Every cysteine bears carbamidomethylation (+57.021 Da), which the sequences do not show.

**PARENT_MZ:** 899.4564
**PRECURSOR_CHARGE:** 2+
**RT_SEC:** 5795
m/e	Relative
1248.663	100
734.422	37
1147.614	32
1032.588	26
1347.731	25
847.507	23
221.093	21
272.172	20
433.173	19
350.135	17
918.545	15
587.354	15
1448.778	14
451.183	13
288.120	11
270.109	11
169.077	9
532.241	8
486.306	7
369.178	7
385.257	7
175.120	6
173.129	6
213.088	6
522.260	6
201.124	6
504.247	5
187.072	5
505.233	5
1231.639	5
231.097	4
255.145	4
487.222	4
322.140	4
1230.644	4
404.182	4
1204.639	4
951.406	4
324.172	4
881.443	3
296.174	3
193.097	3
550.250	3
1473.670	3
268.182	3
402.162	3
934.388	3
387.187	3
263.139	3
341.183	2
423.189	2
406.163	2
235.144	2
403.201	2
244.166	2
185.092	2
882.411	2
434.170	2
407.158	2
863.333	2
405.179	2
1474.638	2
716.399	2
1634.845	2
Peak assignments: 173.13 [internal TV-CO], 175.12 [y1], 187.07 [internal GE], 193.10 [a2], 201.12 [internal TV], 213.09 [internal ET-H2O], 221.09 [b2], 231.10 [internal ET], 255.15 [y2-NH3], 270.11 [internal GET-H2O], 272.17 [y2], 288.12 [internal GET], 322.14 [a3], 350.14 [b3], 385.26 [y3], 387.19 [internal GETV], 402.16 [internal TDNA], 423.19 [a4], 433.17 [b4-H2O], 451.18 [b4], 486.31 [y4], 522.26 [a5], 532.24 [b5-H2O], 550.25 [b5], 587.35 [y5], 734.42 [y6], 847.51 [y7], 918.55 [y8], 934.39 [b9-NH3], 951.41 [b9], 1032.59 [y9], 1147.61 [y10], 1230.64 [y11-H2O], 1231.64 [y11-NH3], 1248.66 [y11], 1347.73 [y12], 1448.78 [y13], 1634.85 [y15]
Peptide: YGETVTDNAIFTTLPR - confident
Modified residues: none; Calculated mass: 1796.8945 Da; Mass error: +2.1 ppm; Bond coverage: 15 of 15; Residues the ladder does not order: none

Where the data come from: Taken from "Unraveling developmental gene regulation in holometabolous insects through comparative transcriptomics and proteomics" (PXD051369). Taxon: Bombyx mori. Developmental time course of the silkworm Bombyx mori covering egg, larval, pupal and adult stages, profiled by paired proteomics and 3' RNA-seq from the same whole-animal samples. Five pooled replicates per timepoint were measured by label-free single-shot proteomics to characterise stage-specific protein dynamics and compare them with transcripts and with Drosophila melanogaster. Digestion enzyme: trypsin. MS/MS on Orbitrap Exploris 480, fragmentation by HCD.